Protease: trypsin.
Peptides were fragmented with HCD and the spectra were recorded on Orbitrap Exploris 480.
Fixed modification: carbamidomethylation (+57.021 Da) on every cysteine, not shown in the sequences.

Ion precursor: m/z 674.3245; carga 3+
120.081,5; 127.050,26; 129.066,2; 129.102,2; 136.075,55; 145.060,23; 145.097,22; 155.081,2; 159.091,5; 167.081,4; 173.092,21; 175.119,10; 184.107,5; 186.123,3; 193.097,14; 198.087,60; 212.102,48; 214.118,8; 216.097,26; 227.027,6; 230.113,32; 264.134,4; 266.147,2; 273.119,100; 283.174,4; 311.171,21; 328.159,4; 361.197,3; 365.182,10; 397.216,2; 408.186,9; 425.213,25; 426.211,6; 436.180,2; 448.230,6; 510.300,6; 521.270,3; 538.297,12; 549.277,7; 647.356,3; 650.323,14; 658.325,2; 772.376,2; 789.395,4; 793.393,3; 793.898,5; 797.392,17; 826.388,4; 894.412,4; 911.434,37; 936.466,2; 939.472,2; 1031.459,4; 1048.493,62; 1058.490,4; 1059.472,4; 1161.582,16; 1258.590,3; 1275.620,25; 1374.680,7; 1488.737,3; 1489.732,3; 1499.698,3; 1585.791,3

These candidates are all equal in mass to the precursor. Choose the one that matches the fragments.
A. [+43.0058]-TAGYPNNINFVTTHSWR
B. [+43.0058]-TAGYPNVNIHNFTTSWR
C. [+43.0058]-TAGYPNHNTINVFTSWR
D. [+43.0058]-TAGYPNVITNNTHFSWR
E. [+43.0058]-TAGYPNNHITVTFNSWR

[+43.0058]-TAGYPNVNIHNFTTSWR, listed as B. b and y ion matches: 11 for A, 18 for B, 12 for C, 12 for D and 11 for E.

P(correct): 0.90
Fragment annotation:
175.12 y(1)
361.20 y(2)
448.23 y(3)
549.28 y(4)
650.32 y(5)
797.39 y(6)
911.43 y(7)
1048.49 y(8)
1161.58 y(9)
1275.62 y(10)
1374.68 y(11)
1488.74 y(12)
1585.79 y(13)
793.39 y(13)^2+
145.06 b(1)
216.10 b(2)
273.12 b(3)
436.18 b(4)
894.41 y(7)-17
1031.46 y(8)-17
1258.59 y(10)-17
198.09 b(2)-18
408.19 a(4)
129.07 int(AG)
184.11 int(PN-28)
186.12 int(NV-28)
212.10 int(PN)
214.12 int(NV)
311.17 int(PNV)
328.16 int(NVN)
425.21 int(PNVN)
538.30 int(PNVNI)
120.08 imm F
136.08 imm Y
159.09 imm W
793.90 y(13)^2+ iso1
1489.73 y(12) iso1